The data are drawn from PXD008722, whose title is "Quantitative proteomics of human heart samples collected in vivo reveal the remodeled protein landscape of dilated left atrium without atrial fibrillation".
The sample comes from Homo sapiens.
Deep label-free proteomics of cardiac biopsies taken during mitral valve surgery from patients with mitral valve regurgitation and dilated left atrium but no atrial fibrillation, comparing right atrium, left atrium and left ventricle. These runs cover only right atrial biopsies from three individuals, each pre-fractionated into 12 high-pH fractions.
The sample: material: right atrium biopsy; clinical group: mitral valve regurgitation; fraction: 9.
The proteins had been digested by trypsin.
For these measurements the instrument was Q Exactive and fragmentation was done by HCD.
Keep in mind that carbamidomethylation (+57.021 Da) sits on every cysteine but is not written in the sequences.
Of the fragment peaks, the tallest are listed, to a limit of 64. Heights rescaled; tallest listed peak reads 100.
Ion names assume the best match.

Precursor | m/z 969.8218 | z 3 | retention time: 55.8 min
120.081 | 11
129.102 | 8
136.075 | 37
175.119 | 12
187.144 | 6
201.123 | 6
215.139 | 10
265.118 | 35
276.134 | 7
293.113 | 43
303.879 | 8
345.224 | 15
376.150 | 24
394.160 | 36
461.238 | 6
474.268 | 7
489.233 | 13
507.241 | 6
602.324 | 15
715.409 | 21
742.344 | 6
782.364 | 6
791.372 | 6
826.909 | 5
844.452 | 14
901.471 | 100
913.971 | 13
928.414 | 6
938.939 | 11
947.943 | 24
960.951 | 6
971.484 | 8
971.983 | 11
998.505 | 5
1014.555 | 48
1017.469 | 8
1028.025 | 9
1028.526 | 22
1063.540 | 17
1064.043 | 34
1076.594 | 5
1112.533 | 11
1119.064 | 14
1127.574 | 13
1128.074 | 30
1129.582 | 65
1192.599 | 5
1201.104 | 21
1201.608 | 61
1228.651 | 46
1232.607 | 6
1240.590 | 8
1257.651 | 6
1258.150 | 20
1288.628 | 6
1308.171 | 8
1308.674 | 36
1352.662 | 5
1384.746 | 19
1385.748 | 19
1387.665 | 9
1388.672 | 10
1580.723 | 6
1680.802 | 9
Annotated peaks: 175.12: y1 +R, 345.22: y3 +GL, 474.27: y4 +E, 602.32: y5 +Q, 715.41: y6 +L, 844.45: y7 +E, 901.47: y8 +G, 1014.56: y9 +I, 1129.58: y10 +D, 1228.65: y11 +V, 1384.75: y13 +GV, 913.97: y17 2+, 971.48: y18 2+ +D, 1028.03: y19 2+ +L, 1063.54: y20 2+ +A, 1127.57: y21 2+ +Q, 1201.10: y22 2+ +F, 1257.65: y23 2+ +L, 1308.17: y24 2+ +T, 293.11: b2 +YE, 394.16: b3 +T, 507.24: b4 +L, 782.36: b6 +FQ, 1580.72: b14, 826.91: y16-H2O 2+, 1119.06: y21-NH3 2+, 1192.60: y22-NH3 2+, 376.15: b3-H2O, 489.23: b4-H2O, 938.94: b17-NH3 2+, 265.12: a2, 187.14: internal TL-CO, 215.14: internal TL, 276.13: internal FQ, 120.08: immonium F, 136.08: immonium Y, 971.98: y18 2+ M+1, 1028.53: y19 2+ M+1, 1064.04: y20 2+ M+1, 1128.07: y21 2+ M+1, 1385.75: y13 M+1
Top hit: YETLFQALDRNGDGVVDIGELQEGLR, secure
Precursor mass error: +0.9 ppm; Backbone bonds with an ion: 20 of 25; From protein: Mitochondrial adenyl nucleotide antiporter SLC25A24 (SLC25A24, Q6NUK1); Organism: Homo sapiens; Neutral mass: 2906.444 Da